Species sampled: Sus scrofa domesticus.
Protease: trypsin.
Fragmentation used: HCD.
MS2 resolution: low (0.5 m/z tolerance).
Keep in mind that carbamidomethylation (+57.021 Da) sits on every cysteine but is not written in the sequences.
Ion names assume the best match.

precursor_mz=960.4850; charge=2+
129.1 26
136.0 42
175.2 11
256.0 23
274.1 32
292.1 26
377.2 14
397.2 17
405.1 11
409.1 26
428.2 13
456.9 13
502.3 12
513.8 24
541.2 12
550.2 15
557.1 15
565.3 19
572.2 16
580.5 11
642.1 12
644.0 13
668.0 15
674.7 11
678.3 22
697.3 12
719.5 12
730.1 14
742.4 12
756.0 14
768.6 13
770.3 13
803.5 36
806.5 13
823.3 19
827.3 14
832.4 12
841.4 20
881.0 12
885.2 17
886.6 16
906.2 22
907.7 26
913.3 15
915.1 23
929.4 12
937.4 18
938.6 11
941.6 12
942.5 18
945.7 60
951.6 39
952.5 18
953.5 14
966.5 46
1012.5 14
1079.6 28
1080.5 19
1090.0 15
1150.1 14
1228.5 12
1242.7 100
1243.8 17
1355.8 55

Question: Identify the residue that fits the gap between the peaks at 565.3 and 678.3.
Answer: The gap equals 113.0 and corresponds to leucine or isoleucine (L/I), which has a residue mass of 113.1.

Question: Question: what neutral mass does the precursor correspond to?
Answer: The m/z less the proton mass (1.00728), all multiplied by 2, is 1918.955 Da.

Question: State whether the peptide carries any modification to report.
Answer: None to report.

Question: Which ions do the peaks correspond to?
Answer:
175.2: y1
803.5: y7
966.5: y8
1079.6: y9
1242.7: y10
1355.8: y11
742.4: y12^2
274.1: b3
565.3: b5
678.3: b6
841.4: b7
937.4: b8-17
409.1: a4
951.6: p-18^2
136.0: immonium Y
938.6: b8-17 M+1
1080.5: y9 M+1
1243.8: y10 M+1

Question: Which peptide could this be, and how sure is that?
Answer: GTDYKIYLYTLNDNAR, high, 99%

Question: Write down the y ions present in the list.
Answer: y1, y7, y8, y9, y10, y11 and y12.

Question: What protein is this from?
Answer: Fibronectin (FN1, A0A8D1VDG8), residues 1968 to 1983 (other genes whose proteins hold it: 10).